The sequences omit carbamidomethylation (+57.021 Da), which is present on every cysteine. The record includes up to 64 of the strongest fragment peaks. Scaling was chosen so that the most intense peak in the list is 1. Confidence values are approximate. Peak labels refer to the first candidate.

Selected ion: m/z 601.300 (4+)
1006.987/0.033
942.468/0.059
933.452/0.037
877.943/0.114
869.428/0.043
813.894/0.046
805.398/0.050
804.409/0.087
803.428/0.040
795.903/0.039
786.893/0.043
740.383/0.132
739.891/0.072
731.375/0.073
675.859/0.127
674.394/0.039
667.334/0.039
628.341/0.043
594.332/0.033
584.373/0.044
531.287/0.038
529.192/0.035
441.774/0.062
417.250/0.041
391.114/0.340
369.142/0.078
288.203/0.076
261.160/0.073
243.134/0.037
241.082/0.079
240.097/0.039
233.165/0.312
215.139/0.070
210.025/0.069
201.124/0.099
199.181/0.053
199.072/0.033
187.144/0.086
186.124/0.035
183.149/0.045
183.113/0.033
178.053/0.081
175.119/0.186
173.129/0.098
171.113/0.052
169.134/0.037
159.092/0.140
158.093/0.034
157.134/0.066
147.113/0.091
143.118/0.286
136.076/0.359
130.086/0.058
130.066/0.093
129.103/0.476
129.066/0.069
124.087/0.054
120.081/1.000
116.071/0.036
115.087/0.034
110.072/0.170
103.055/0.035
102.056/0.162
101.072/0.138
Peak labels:
147.113 → y(1) +K
674.394 → y(6)
803.428 → y(7) +E
594.332 → y(10)++ +LRD
675.859 → y(11)++ +Y
739.891 → y(12)++ +Q
804.409 → y(13)++ +E
877.943 → y(14)++ +F
261.160 → b(2) +FI
129.103 → y(1)-H2O
130.086 → y(1)-NH3
731.375 → y(12)-NH3++
795.903 → y(13)-NH3++
869.428 → y(14)-NH3++
933.452 → y(15)-NH3++
233.165 → a(2)
143.118 → int(GL-CO)
171.113 → int(GL)
215.139 → int(IE-CO)
243.134 → int(IE)
101.072 → immonium Q
102.056 → immonium E
120.081 → immonium F
136.076 → immonium Y
What it could be:
1. FIEEQFEQYLRDESGLNRK with an M+1 precursor [likely]
2. FIEEQ[Deamidated]FEQYLRDESGLNRK [long shot]
A deamidated peptide is hard to tell from a heavier isotope of the unmodified one.
Protein: Septin-1 (SEPTIN1, Q8WYJ6); Protein positions: 114-132; Taxon: Homo sapiens; Precursor neutral mass: 2401.171 Da (M+1 peak)

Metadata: The material is from Homo sapiens. Conditions of this sample: material: peripheral blood mononuclear cells; treatment: inflammatory stimulation; extract: cytoplasmic protein fraction; method: Q Exactive, shotgun LC-MS/MS. Peptides were produced with trypsin as the protease. Spectra were acquired by HCD fragmentation.